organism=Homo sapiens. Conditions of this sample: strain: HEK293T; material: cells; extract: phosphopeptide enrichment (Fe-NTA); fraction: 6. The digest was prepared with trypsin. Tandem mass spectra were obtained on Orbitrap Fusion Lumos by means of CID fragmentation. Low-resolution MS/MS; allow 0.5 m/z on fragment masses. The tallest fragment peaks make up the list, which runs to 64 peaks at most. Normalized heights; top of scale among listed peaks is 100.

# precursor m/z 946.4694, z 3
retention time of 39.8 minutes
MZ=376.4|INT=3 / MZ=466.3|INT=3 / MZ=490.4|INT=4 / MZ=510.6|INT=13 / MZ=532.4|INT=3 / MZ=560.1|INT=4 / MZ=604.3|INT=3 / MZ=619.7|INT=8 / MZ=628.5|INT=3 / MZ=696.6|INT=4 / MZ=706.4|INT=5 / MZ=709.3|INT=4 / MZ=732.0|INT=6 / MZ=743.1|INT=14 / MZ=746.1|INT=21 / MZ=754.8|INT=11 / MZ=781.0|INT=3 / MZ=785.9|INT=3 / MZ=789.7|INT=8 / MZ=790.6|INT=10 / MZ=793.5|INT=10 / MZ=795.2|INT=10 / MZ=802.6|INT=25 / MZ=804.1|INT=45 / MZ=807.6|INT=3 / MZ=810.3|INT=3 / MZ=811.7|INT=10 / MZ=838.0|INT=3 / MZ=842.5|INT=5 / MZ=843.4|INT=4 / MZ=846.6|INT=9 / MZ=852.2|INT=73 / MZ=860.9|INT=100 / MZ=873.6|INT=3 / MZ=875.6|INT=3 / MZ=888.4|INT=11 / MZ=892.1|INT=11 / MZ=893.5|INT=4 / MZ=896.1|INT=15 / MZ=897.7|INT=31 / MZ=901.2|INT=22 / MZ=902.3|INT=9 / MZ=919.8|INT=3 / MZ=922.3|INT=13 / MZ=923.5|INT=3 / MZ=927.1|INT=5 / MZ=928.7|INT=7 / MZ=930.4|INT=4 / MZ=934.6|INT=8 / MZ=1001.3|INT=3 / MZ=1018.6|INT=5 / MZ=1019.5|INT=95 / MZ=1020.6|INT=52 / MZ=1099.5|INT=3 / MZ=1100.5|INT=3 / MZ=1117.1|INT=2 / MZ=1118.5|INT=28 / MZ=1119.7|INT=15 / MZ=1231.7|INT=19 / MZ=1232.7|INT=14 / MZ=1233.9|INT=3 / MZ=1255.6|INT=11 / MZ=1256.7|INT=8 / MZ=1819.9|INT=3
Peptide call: (tmt)-NDHLTSTTSS(ph)PGVIVPESSENK(tmt)
Certainty: medium, 65%
Next best: (tmt)-NDHLTSTTS(ph)SPGVIVPESSENK(tmt) (very low, 20%)
Localization is not certain.
Protein match: Geminin (GMNN, O75496)
Organism: Homo sapiens
Observed mass: 2836.386 Da
Explained peaks under the best match:
y1+: 376.4
y2+: 490.4
y7++: 510.6
b10-H3PO4++: 628.5
y4+: 706.4
b4+: 709.3
y12++: 743.1
b12-NH3++: 746.1
b13-H3PO4++ or b12++: 754.8
y5+: 793.5
b13-H2O++ or b13-NH3++: 795.2
b13++: 804.1
b5+: 810.3
b14-H3PO4++: 811.7
b14++ or b15-H3PO4++: 860.9
b6+: 897.7
y6+ or y16-H3PO4++: 922.3
y7+: 1019.5
y7+ M+1: 1020.6
b8+: 1099.5
y8-H2O+: 1100.5
y8+: 1118.5
y8+ M+1: 1119.7
y9+ or b21++: 1231.7
b10-H3PO4+: 1255.6
b10-H3PO4+ M+1: 1256.7